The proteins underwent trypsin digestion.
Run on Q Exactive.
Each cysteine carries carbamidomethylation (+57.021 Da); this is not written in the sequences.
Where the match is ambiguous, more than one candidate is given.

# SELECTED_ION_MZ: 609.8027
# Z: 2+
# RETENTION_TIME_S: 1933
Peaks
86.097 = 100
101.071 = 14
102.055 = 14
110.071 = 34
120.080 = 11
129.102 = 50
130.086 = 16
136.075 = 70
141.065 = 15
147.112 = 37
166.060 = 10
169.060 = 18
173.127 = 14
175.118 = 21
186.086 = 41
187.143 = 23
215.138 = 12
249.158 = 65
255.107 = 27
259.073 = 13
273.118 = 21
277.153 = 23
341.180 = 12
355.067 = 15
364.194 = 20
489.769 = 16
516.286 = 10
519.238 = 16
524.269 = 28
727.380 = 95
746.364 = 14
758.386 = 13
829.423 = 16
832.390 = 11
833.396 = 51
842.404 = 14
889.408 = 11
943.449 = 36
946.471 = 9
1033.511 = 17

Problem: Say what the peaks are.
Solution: L/I immonium = 86.097 | y7 = 833.396 | y1-H2O = 129.102 | b2 = 186.086 | y1 = 147.112 | b9 = 943.449 | b3-H2O = 255.107 | b3 = 273.118 | b2-NH3 = 169.060 | y9 = 1033.511 | y1-NH3 = 130.086 | y4 = 519.238 | Q immonium = 101.071 | y6 = 746.364 | E immonium = 102.055 | y8 = 946.471

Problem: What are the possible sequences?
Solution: ANSLSNLDQEK, 99%

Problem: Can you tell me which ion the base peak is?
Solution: m/z 86.097 = L/I immonium; the immonium ion of leucine or isoleucine.

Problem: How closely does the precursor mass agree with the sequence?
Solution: Referenced to the computed m/z of 609.8017, the error is +1.7 ppm.

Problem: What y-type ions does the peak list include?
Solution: y1, y4, y6, y7, y8 and y9.